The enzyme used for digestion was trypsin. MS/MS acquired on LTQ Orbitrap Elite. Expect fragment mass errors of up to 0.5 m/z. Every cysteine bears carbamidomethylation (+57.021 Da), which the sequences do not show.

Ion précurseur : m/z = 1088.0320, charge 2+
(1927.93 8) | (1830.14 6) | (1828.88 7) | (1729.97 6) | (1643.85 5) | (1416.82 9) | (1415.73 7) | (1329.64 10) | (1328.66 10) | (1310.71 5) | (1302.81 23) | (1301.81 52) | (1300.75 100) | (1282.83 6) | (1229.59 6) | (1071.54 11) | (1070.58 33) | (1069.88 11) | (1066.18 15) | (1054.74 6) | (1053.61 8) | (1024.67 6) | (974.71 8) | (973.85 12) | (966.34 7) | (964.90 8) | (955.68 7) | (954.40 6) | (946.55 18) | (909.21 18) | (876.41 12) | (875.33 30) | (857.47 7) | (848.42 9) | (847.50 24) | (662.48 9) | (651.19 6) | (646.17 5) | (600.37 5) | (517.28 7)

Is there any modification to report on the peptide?
No, nothing to report.

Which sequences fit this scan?
1) TQESGEQDPQEVGKESVVTK | 99%

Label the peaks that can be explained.
  662.48 y6
  847.50 y8
  848.42 y8 13C
  857.47 b8-H2O
  875.33 b8
  876.41 b8 13C
  909.21 y17 2+
  946.55 y9
  954.40 b9-H2O
  973.85 y18 2+
  1229.59 b11
  1282.83 y12-H2O
  1300.75 y12
  1301.81 y12 13C
  1310.71 b12-H2O
  1328.66 b12
  1329.64 b12 13C
  1415.73 y13
  1729.97 y16
  1828.88 b17

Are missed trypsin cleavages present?
The peptide has 1, after K14.

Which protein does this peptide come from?
Ladinin 1 (A0A8C0QCZ5), residues 607 to 626 (shared; other genes: 7).

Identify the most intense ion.
At m/z 1300.75: y12, corresponding to the last 12 residues (PQEVGKESVVTK), charge 1+.

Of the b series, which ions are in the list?
b8, b11, b12 and b17.